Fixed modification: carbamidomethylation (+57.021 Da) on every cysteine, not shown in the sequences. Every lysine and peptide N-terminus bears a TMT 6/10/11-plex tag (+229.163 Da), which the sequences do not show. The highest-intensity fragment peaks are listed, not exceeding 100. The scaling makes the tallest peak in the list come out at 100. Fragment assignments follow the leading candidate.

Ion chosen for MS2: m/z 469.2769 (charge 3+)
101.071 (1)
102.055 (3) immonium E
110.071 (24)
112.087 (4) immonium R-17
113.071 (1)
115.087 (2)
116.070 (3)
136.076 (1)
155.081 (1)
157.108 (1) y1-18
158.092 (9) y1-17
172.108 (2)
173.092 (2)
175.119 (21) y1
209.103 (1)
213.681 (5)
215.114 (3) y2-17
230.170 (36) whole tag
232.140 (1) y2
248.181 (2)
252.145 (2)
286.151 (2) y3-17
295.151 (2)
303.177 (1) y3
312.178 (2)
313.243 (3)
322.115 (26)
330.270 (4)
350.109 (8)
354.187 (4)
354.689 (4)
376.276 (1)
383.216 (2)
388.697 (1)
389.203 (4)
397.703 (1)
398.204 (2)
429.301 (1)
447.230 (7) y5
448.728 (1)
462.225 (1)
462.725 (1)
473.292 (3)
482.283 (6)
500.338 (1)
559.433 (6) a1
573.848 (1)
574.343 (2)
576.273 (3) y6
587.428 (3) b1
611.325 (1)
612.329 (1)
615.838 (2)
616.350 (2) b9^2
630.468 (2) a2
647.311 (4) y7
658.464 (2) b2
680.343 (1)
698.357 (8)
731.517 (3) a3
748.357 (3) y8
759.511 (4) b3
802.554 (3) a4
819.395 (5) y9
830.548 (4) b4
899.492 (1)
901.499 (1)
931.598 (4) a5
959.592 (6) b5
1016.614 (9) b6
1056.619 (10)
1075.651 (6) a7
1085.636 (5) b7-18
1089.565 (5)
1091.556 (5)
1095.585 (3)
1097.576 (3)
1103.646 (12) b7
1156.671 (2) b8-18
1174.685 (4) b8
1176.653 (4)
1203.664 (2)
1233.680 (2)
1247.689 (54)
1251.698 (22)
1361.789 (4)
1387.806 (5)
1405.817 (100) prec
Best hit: KATAEGSAGR, 0.99
PTMs: only the fixed ones
Elemental formula: C53[13C]8H106N16[15N]2O19
Calculated mass: 1404.8091 Da
Matched intensity: 51%
Backbone bonds with an ion: 9 of 9
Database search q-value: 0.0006
Protein: Rab11 family-interacting protein 1 (RAB11FIP1, Q6WKZ4)
Organism: Homo sapiens
Neutral mass: 1404.809 Da
Stretches of unproven order: none

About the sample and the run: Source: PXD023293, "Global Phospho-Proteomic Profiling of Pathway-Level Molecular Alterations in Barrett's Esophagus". The sample was obtained from Homo sapiens. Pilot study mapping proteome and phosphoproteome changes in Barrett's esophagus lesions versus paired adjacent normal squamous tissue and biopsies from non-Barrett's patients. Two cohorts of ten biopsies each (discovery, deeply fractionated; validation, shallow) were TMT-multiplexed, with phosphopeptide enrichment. The sample: material: esophageal biopsy; multiplexed: Barrett's esophagus, paired adjacent normal and non-Barrett's control biopsies. The protease here was trypsin. The instrument in this experiment was Q Exactive HF-X. The peak lists were processed by MaxQuant, which moves fragments of known charge to their 1+ m/z.